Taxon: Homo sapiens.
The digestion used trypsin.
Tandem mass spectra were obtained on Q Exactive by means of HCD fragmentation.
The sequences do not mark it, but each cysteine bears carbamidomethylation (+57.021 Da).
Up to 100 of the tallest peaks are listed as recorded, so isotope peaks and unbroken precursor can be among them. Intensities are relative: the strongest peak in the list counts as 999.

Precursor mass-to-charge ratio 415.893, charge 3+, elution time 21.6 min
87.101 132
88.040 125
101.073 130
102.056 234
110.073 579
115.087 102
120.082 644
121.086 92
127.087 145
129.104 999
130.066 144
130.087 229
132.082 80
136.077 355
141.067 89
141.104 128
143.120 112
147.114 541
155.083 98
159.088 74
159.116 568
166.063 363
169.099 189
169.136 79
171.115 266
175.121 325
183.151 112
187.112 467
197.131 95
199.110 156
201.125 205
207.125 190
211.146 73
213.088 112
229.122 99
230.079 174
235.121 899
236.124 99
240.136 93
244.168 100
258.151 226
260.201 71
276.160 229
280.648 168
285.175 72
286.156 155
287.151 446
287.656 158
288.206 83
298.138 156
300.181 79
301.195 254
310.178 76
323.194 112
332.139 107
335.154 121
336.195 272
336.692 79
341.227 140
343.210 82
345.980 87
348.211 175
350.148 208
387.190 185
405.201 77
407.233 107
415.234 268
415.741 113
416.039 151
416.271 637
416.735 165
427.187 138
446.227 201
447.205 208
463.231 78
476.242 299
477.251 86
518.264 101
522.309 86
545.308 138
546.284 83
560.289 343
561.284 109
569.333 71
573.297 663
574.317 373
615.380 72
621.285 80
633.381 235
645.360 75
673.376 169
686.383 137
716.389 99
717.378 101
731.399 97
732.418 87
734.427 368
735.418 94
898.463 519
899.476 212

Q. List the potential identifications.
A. LPHPDLPAEEK 0.99

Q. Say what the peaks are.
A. 88.040 = imm(D), 102.056 = imm(E), 110.073 = imm(H), 129.104 = y1-H2O, 130.066 = y2-NH3^2, 130.087 = y1-NH3, 147.114 = y1, 183.151 = a2, 211.146 = b2, 258.151 = y2-H2O, 276.160 = y2, 280.648 = b5^2, 287.151 = y5^2, 287.656 = y5^2 isotope, 348.211 = b3, 350.148 = int(HPD), 387.190 = y3-H2O, 405.201 = y3, 427.187 = int(PAEE), 447.205 = int(PHPD), 476.242 = y4, 518.264 = y9^2, 560.289 = b5, 573.297 = y5, 673.376 = b6, 686.383 = y6, 898.463 = y8